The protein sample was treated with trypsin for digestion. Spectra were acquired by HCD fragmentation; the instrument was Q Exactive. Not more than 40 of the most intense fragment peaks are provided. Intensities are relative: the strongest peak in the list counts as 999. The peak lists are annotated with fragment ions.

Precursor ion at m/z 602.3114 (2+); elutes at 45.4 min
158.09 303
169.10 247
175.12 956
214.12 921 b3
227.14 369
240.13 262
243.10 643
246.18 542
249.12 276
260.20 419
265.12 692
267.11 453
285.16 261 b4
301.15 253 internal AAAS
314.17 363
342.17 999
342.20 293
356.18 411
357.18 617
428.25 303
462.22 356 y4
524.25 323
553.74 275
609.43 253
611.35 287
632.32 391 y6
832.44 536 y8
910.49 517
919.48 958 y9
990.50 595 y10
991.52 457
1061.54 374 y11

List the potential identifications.
AAAASSLAVAEDK (0.99)

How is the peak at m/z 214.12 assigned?
The ion b3 gives the peak at m/z 214.12; it corresponds to the first 3 residues (AAA), charge 1+.

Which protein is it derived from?
Bacteriocin (aq_1760, O67639), residues 117 to 129.

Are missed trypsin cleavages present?
No, none.